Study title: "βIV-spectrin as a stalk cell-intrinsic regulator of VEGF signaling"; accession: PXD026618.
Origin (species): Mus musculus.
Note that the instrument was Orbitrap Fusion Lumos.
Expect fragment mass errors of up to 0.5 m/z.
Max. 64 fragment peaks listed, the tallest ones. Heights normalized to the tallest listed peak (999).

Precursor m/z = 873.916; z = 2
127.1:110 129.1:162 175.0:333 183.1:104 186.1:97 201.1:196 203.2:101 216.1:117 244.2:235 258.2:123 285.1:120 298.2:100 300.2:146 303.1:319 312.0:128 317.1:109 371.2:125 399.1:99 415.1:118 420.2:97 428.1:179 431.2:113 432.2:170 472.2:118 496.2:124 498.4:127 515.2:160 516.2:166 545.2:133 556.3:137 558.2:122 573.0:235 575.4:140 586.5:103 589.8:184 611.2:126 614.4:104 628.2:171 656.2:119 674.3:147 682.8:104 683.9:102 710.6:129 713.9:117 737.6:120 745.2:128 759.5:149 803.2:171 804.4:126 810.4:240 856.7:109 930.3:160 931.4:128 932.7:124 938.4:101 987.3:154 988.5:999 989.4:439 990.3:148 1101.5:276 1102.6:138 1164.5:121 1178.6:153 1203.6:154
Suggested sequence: KKAQLVM(ox)EEY(ph)QQR (probable)
Chemical formula: C71H120N21O26PS; Explained intensity: 16%; Residues the ladder does not order: K1-L5, V6-E8
Labelled peaks:
175.0,y1
303.1,y2
431.2,y3
674.3,y4
803.2,y5
589.8,y8++
285.1,y2-H2O
656.2,y4-H2O
300.2,a3